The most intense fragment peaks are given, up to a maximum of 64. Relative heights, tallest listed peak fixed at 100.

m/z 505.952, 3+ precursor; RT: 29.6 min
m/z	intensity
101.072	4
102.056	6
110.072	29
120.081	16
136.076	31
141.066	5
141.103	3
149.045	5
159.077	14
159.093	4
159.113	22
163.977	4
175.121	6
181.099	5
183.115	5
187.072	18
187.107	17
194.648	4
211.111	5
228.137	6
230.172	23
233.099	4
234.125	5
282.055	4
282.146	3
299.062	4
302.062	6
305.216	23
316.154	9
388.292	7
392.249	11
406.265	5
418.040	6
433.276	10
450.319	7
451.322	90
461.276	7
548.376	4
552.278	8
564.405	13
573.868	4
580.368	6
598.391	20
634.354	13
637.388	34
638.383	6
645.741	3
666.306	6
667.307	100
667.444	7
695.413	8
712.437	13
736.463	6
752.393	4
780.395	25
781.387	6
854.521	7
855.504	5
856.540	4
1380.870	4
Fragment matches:
667.307: b3
451.322: y1
637.388: y3
780.395: b4
305.216: tag ion
392.249: b1
552.278: b2
580.368: y2
102.056: immonium E
736.463: y4
752.393: a4
Best match: (tmtpro)-SC(cam)DLVGEK(tmtpro) (confident, 99%)
PTMs: a TMTpro tag on the N-terminus, carbamidomethylation on C2 and a TMTpro tag on K8 | Molecular formula: C52[13C]14H112N12[15N]4O21S | Calculated mass: 1514.8260 Da | Matched intensity: 42% | Bonds covered: 7 of 7 | Protein: Cation-dependent mannose-6-phosphate receptor (M6pr, P24668) | Protein positions: 32-39 | Organism: Mus musculus | Observed mass: 1514.834 Da | Residues the ladder does not order: none

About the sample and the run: The sample is from Mus musculus. Digestion: trypsin. Spectrometer: Orbitrap Fusion Lumos.